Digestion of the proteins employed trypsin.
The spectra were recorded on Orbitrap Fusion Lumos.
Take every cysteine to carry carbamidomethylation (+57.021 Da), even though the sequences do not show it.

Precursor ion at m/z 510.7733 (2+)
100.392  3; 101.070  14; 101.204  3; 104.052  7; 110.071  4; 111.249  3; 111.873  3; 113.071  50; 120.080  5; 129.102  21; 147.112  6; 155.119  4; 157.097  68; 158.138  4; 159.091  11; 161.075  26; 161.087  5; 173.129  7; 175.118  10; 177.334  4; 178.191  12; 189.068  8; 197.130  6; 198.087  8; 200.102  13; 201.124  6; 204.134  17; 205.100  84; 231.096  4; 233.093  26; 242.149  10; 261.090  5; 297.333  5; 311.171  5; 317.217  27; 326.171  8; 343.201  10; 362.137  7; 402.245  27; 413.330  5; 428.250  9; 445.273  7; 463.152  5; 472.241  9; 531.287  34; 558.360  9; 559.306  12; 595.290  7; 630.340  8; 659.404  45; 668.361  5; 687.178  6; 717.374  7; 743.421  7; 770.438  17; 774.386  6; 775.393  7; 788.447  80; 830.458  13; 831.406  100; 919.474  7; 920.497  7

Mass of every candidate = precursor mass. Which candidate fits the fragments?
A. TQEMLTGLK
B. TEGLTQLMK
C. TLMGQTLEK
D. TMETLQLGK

D, peptide TMETLQLGK. Matched fragment ions of the b and y series: 3 for A, 3 for B, 2 for C and 10 for D.

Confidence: confident, 99%
Ions assigned:
205.10 → a2
788.45 → y7
659.40 → y6
317.22 → y3
233.09 → b2
129.10 → y1-H2O
770.44 → y7-H2O
204.13 → y2
101.07 → immonium Q
472.24 → internal ETLQ
428.25 → y4-NH3
558.36 → y5
104.05 → immonium M
919.47 → y8
362.14 → b3
445.27 → y4
147.11 → y1